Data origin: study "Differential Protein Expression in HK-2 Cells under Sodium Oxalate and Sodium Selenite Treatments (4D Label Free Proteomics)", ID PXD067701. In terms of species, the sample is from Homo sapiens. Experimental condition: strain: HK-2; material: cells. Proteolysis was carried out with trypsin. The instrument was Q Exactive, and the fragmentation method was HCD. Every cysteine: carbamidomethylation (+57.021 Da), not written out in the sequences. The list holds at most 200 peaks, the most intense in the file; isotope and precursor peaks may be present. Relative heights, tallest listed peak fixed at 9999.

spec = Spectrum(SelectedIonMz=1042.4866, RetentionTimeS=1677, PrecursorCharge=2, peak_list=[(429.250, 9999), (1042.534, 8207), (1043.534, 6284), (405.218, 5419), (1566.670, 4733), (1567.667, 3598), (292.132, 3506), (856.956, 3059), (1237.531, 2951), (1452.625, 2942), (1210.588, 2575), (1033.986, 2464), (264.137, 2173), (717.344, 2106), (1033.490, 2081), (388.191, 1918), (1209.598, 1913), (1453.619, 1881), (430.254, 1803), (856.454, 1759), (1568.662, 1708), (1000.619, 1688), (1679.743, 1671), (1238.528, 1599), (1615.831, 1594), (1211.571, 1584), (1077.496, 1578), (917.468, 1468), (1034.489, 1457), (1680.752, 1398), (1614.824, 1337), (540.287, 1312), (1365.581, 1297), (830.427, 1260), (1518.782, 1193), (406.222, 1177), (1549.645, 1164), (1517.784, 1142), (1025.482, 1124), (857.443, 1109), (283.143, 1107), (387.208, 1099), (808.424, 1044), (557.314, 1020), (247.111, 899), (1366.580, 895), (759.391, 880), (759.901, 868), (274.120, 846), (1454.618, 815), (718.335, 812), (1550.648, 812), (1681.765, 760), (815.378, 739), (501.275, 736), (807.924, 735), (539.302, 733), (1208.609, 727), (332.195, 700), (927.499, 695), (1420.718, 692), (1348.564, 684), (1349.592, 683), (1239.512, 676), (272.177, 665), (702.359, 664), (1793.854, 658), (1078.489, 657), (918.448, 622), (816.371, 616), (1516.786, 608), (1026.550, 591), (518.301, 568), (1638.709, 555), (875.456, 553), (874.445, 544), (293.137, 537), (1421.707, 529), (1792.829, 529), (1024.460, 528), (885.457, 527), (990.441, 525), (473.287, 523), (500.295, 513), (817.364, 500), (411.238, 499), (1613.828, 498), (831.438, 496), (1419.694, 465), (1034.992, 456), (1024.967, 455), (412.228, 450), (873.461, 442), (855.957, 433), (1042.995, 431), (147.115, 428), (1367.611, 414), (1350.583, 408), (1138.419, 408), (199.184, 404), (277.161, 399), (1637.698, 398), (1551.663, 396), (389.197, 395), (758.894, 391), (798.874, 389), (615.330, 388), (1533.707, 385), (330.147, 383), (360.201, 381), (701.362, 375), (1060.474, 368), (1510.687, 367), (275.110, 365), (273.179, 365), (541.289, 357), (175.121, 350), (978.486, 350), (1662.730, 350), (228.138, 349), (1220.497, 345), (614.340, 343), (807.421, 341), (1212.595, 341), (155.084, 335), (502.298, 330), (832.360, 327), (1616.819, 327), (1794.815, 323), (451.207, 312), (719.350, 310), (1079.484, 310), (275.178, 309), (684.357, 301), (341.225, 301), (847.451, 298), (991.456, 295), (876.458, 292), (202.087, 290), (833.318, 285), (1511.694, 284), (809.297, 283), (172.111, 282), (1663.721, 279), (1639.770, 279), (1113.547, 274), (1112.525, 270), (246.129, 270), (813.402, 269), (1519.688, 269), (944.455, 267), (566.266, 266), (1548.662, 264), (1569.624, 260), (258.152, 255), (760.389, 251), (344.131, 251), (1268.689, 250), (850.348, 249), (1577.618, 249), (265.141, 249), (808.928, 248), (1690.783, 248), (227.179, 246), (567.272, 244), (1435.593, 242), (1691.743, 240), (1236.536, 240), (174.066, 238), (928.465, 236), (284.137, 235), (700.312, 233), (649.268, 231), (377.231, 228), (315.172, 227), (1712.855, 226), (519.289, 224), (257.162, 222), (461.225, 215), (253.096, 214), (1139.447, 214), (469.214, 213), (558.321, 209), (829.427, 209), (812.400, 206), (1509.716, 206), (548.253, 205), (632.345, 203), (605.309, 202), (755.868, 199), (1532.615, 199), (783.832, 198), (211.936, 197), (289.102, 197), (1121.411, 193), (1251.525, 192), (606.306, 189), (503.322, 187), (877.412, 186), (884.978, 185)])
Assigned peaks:
147.115,y1+
275.178,y2+
332.195,y3+
429.250,y4+
557.314,y5+
717.344,y6+
830.427,y7+
917.468,y8+
1077.496,y9+
1237.531,y10+
1365.581,y11+
1452.625,y12+
1566.670,y13+
783.832,y13++
1679.743,y14+
1792.829,y15+
292.132,b2+
405.218,b3+
518.301,b4+
632.345,b5+
847.451,b7+
1367.611,b11+
257.162,y2-H2O+
258.152,y2-NH3+
315.172,y3-NH3+
411.238,y4-H2O+
412.228,y4-NH3+
540.287,y5-NH3+
700.312,y6-NH3+
813.402,y7-NH3+
1060.474,y9-NH3+
1220.497,y10-NH3+
1348.564,y11-NH3+
1435.593,y12-NH3+
1548.662,y13-H2O+
1549.645,y13-NH3+
1662.730,y14-NH3+
274.120,b2-H2O+
275.110,b2-NH3+
387.208,b3-H2O+
388.191,b3-NH3+
500.295,b4-H2O+
501.275,b4-NH3+
614.340,b5-H2O+
615.330,b5-NH3+
701.362,b6-H2O+
702.359,b6-NH3+
829.427,b7-H2O+
990.441,b8-NH3+
1236.536,b10-H2O+
1349.592,b11-H2O+
1637.698,b13-H2O+
1638.709,b13-NH3+
264.137,a2+
1033.490,precursor-H2O++
155.084,internal PG
199.184,internal LI-CO
202.087,internal NS
227.179,internal LI
228.138,internal IN
283.143,internal QPG
289.102,internal QC
330.147,internal NSQ
341.225,internal LIN
265.141,a2+ 13C
293.137,b2+ 13C
389.197,b3-NH3+ 13C
406.222,b3+ 13C
430.254,y4+ 13C
541.289,y5-NH3+ 13C
558.321,y5+ 13C
831.438,y7+ 13C
1033.986,precursor-H2O++ 13C
1034.489,precursor-H2O++ 13C2
1034.992,precursor-H2O++ 13C3
1238.528,y10+ 13C
1366.580,y11+ 13C
1453.619,y12+ 13C
1454.618,y12+ 13C2
1550.648,y13-NH3+ 13C
1551.663,y13-NH3+ 13C2
1567.667,y13+ 13C
1568.662,y13+ 13C2
1663.721,y14-NH3+ 13C
1680.752,y14+ 13C
1681.765,y14+ 13C2
Matches:
- QYLINSQCCSLCQPGQK: 99%
Molecular formula: C85H138N26O29S3 | Calculated mass: 2082.9285 Da | Protein: Tumor necrosis factor receptor superfamily member 5 (CD40, P25942) | Position in protein: 30-46 | Precursor neutral mass: 2082.959 Da | Order not fixed by the main ion series: Q1-Y2